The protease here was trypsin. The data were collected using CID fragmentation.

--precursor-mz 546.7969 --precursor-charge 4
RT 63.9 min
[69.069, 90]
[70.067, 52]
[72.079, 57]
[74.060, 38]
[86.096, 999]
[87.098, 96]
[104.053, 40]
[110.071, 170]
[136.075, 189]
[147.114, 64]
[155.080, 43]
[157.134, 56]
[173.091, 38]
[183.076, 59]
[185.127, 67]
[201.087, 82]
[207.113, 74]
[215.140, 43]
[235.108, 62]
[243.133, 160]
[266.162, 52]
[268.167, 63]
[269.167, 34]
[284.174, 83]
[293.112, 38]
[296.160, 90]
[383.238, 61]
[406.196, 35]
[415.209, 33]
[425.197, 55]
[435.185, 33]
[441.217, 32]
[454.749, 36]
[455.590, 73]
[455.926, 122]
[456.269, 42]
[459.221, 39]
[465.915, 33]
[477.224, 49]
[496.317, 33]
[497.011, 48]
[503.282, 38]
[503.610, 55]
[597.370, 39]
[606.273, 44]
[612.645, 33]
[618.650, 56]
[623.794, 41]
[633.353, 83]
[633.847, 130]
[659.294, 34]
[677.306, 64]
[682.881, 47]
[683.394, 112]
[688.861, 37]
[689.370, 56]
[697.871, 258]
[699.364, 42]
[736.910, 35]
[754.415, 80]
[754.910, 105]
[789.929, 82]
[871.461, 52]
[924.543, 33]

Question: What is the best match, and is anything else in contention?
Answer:
* EAIEYAIENDRPSVTLVHK	0.90

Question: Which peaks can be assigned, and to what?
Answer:
imm(P)	70.067
imm(V)	72.079
y1++	74.060
imm(L/I)	86.096
imm(L/I) isotope	87.098
imm(H)	110.071
imm(Y)	136.075
y1	147.114
int. AI-CO	157.134
a2	173.091
b2-H2O	183.076
int. AI	185.127
b2	201.087
int. YA-CO	207.113
int. TL	215.140
int. YA	235.108
int. IE	243.133
y2-H2O	266.162
y2	284.174
int. EY	293.112
b3-H2O	296.160
y3	383.238
int. IEY	406.196
b4-H2O	425.197
y4	496.317
y13+++	503.282
y5	597.370
b5	606.273
y11++	633.353
b6-H2O	659.294
b6	677.306
y12-H2O++	688.861
y12-NH3++	689.370
y12++	697.871
y13++	754.415
y13++ isotope	754.910
y14++	789.929
y15++	871.461

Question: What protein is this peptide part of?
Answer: Isocitrate dehydrogenase (NADP(+)) (icd, I3R7T1), residues 210 to 228.

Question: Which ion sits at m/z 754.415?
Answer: That peak, m/z 754.415, is y13++: the last 13 residues (IENDRPSVTLVHK), charge 2+.